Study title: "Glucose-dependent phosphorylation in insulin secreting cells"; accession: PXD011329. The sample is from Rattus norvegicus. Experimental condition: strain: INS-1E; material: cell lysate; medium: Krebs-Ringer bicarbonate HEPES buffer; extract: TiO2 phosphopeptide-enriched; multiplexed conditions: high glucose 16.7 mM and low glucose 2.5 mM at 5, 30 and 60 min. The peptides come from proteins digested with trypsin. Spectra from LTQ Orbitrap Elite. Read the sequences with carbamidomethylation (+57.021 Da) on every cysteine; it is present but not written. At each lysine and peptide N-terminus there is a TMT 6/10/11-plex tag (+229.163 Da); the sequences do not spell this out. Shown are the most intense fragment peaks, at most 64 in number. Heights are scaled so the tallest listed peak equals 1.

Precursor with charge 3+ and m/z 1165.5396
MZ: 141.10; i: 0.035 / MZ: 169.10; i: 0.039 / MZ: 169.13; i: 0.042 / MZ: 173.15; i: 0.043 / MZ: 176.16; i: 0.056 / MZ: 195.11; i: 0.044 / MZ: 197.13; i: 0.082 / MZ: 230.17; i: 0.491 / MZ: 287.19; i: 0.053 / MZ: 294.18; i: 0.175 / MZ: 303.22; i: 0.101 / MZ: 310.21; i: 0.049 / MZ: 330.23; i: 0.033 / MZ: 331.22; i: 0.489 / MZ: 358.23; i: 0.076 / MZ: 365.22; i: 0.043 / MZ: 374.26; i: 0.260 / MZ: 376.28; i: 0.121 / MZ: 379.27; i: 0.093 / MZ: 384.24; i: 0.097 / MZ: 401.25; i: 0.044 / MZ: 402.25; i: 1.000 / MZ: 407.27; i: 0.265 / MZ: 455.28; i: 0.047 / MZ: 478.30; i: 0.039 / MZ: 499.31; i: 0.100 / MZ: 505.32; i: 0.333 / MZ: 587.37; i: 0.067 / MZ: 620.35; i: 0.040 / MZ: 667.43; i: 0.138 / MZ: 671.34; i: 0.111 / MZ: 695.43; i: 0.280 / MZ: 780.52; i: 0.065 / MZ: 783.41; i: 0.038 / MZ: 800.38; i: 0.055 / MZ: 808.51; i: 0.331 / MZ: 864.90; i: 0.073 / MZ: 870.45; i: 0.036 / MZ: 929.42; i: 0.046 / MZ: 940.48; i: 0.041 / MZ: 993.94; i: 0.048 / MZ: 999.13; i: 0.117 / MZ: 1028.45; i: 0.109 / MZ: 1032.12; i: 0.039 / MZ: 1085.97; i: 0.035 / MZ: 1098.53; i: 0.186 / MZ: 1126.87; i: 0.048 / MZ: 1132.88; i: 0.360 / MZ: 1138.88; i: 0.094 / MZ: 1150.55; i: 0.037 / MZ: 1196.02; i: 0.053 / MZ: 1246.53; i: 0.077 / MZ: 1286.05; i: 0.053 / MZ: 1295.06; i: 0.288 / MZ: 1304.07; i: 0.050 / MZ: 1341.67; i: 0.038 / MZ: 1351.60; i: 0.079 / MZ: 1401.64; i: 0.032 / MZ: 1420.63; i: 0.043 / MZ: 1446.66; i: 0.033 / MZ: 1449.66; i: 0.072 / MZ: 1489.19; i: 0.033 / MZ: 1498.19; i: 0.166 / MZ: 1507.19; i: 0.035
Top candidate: TAPPVLPTGYDS(+79.97)EEEEESRPMSYDEK
Assignment confidence: 98%
Molecular formula: C142[13C]8H231N32[15N]2O57PS; Theoretical neutral mass: 3493.5890 Da; Precursor error: +2.3 ppm; Explained intensity: 85%; Observed mass: 3493.597 Da; Stretches of unproven order: P4-V5, P7-S12, S18-R19, P20-M21
Labelled peaks:
376.28  y1
505.32  y2
620.35  y3
783.41  y4
870.45  y5
1098.53  y7
1341.67  y9
671.34  y9 2+
800.38  y11 2+
864.90  y12 2+
929.42  y13 2+
993.94  y14 2+
331.22  b1
402.25  b2
499.31  b3
695.43  b5
808.51  b6
1028.45  y15-H3PO4 2+
1085.97  y16-H3PO4 2+
1196.02  y18-H3PO4 2+
1246.53  y19-H3PO4 2+
1295.06  y20-H3PO4 2+
1351.60  y21-H3PO4 2+
1449.66  y23-H3PO4 2+
1498.19  y24-H3PO4 2+
384.24  b2-H2O
1446.66  b24-H3PO4 2+
303.22  a1
374.26  a2
667.43  a5
780.52  a6
1132.88  parent-H3PO4 3+
141.10  internal AP-CO
169.10  internal AP
169.13  internal PV-CO
195.11  internal PP
197.13  internal PV
294.18  internal PPV
310.21  internal PVL
365.22  internal APPV
407.27  internal PPVL
230.17  whole tag